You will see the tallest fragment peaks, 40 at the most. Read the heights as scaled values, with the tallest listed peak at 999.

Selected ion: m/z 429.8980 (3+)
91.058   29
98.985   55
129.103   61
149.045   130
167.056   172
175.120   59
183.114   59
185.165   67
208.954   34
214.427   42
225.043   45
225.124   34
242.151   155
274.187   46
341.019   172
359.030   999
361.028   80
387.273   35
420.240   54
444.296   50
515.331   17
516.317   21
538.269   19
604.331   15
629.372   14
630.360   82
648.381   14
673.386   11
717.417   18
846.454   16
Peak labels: y5 604.331, y6 +I 717.417, y7 +E 846.454, y9 2+ +DN 538.269, y1-H2O 129.103, a2 185.165
Candidates, best first:
1. VIDNEIEKAEK, 90%
Molecular formula: C55H94N14O21; Share of listed intensity explained: 8%; Bonds covered: 4 of 10; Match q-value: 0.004; Species: Plasmodium falciparum; Order not shown by the fragments: V1-I2, D3-N4, E7-K11

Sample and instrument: Species of origin: Plasmodium falciparum 3D7. The sample: strain: 3D7. enzyme=trypsin. The instrument was Q Exactive HF-X, and the fragmentation method was HCD.